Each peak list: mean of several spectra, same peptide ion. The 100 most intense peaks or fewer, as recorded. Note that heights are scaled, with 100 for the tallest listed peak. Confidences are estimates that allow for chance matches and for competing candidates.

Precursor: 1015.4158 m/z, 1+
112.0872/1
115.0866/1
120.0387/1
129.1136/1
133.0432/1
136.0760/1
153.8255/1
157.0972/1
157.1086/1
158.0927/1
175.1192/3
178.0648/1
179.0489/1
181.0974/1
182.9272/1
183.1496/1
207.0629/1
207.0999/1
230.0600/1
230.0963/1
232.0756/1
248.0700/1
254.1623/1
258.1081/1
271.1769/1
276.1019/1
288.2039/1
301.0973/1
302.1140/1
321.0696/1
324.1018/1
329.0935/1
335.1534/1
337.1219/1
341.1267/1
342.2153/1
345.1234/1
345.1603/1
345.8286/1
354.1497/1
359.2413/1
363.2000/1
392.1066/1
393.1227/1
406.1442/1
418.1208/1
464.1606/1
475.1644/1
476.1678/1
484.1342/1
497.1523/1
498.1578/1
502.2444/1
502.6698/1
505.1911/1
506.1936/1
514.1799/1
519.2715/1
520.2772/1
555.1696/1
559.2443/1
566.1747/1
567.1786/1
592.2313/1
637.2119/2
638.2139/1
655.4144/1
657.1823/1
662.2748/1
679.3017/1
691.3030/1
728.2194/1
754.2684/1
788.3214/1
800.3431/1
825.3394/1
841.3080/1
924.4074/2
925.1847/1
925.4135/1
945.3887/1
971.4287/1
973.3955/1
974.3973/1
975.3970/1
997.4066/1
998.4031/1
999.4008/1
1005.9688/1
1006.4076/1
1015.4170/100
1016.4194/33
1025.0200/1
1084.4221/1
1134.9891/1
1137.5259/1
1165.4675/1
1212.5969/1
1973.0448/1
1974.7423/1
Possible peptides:
- (+42.01)-MYC(+57.02)C(+57.02)ALR, 0.99
Explained intensity: 91%
Source protein: Keratin-associated protein 3-1 (KRTAP3-1, Q9BYR8)
Residues: 1-7
Organism: Homo sapiens
Stretches of unproven order: M1-Y2
Fragment matches:
1015.4170	prec
1016.4194	prec 13C
175.1192	y1
497.1523	b3
502.2444	y4-NH3
662.2748	y5-NH3
997.4066	prec-H2O
728.2194	b5
825.3394	y6-NH3
133.0432	immonium C(cam)
337.1219	b2
657.1823	b4
392.1066	internal C(+57.02)C(+57.02)A
136.0760	immonium Y
998.4031	prec-H2O 13C
359.2413	y3
555.1696	internal YC(+57.02)C(+57.02)A
345.1603	internal C(+57.02)AL
519.2715	y4
288.2039	y2
157.1086	y1-H2O
484.1342	internal YC(+57.02)C(+57.02)
841.3080	b6
679.3017	y5
505.1911	internal C(+57.02)C(+57.02)AL
498.1578	b3 13C
999.4008	prec-H2O 13C2
112.0872	immonium R-NH3
129.1136	immonium R
520.2772	y4 13C

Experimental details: The sample originates from Homo sapiens. Frag. method: HCD.